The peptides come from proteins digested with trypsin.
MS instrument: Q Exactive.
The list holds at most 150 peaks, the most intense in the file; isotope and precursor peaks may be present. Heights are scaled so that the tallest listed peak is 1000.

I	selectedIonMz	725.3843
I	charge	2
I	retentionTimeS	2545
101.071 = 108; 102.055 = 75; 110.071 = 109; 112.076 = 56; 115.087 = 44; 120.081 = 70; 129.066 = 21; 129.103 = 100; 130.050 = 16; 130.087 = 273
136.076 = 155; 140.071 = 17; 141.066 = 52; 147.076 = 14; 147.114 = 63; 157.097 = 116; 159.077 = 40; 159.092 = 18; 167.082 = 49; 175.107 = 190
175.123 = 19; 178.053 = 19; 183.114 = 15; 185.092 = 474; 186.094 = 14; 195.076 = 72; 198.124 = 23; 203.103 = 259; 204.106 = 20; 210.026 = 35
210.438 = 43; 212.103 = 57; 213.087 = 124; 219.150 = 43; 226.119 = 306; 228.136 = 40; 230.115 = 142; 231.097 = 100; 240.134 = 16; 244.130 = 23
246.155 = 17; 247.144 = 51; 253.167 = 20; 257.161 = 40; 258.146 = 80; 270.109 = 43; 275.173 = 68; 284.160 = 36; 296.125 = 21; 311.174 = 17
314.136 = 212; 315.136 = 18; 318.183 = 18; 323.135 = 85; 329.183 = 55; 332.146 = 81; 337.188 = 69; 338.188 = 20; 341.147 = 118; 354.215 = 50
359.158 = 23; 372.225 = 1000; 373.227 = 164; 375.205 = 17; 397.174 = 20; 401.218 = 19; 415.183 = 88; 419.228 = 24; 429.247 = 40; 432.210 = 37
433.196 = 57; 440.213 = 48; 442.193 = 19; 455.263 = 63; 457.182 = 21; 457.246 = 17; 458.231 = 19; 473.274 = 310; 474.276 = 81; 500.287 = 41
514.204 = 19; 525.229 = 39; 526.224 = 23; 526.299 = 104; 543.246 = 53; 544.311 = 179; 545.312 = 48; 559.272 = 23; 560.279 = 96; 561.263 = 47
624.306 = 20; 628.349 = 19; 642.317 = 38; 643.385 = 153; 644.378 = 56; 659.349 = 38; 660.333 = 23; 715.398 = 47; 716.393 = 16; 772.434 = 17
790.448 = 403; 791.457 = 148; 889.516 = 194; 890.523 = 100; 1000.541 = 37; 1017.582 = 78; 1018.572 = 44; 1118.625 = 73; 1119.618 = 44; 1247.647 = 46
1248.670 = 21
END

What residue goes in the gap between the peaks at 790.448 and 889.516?
Gap 99.068: valine (V), residue mass 99.068.

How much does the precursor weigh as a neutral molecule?
1448.754 Da [(m/z − 1.00728) × 2].

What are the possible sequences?
1. TTETQVFVATPQK | 99%

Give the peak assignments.
147.114 y1; 275.173 y2; 372.225 y3; 473.274 y4; 544.311 y5; 643.385 y6; 790.448 y7; 889.516 y8; 1017.582 y9; 1118.625 y10; 203.103 b2; 332.146 b3; 433.196 b4; 129.103 y1-H2O; 130.087 y1-NH3; 257.161 y2-H2O; 258.146 y2-NH3; 354.215 y3-H2O; 455.263 y4-H2O; 526.299 y5-H2O; 772.434 y7-H2O; 1000.541 y9-NH3; 500.287 y9-H2O++; 185.092 b2-H2O; 314.136 b3-H2O; 415.183 b4-H2O; 543.246 b5-H2O; 642.317 b6-H2O; 175.107 a2; 198.124 internal PQ-CO; 212.103 internal TQ-H2O; 213.087 internal TE-H2O; 219.150 internal VF-CO; 226.119 internal PQ; 228.136 internal QV; 230.115 internal TQ; 231.097 internal TE; 247.144 internal VF; 311.174 internal TQV-H2O; 318.183 internal FVA; 329.183 internal TQV; 341.147 internal ETQ-H2O; 359.158 internal ETQ; 375.205 internal QVF; 419.228 internal FVAT; 474.276 internal QVFV; 101.071 Q immonium; 102.055 E immonium; 120.081 F immonium; 186.094 b2-H2O M+1; 204.106 b2 M+1; 315.136 b3-H2O M+1; 373.227 y3 M+1; 545.312 y5 M+1; 791.457 y7 M+1; 890.523 y8 M+1

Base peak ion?
m/z 372.225 is y3: the last 3 residues (PQK), charge 1+.

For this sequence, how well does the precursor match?
The calculated value is m/z 725.3828, and the resulting error is +2.0 ppm.

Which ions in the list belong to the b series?
b2, b3 and b4.

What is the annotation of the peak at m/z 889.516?
That peak, m/z 889.516, is y8: the last 8 residues (VFVATPQK), charge 1+.